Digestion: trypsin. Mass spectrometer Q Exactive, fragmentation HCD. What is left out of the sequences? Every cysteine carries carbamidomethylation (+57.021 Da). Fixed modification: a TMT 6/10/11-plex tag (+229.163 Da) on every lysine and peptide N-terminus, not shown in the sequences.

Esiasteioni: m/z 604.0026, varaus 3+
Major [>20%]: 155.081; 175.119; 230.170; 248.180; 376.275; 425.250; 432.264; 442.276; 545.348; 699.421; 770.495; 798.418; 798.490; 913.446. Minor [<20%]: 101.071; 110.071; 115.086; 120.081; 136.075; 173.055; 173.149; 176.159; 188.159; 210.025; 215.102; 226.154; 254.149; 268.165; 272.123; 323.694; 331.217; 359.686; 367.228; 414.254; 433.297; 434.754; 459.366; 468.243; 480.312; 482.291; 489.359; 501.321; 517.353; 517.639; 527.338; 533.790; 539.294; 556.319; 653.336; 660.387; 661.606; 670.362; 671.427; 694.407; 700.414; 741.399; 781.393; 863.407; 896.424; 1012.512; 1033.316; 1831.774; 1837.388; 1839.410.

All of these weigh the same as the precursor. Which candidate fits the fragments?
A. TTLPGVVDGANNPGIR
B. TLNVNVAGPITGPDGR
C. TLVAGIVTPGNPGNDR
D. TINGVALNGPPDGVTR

Choose A, TTLPGVVDGANNPGIR.

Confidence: 99%
Interpreted peaks: 175.119 = y1 | 442.276 = y4 | 556.319 = y5 | 670.362 = y6 | 741.399 = y7 | 798.418 = y8 | 913.446 = y9 | 1012.512 = y10 | 331.217 = b1 | 432.264 = b2 | 545.348 = b3 | 699.421 = b5 | 798.490 = b6 | 425.250 = y4-NH3 | 539.294 = y5-NH3 | 653.336 = y6-NH3 | 781.393 = y8-NH3 | 896.424 = y9-NH3 | 414.254 = b2-H2O | 527.338 = b3-H2O | 517.353 = a3 | 671.427 = a5 | 770.495 = a6 | 155.081 = internal-PG | 173.055 = internal-DG | 215.102 = internal-VD | 254.149 = internal-PGV | 268.165 = internal-LPG | 272.123 = internal-VDG | 468.243 = internal-PGVVD | 230.170 = cleaved tag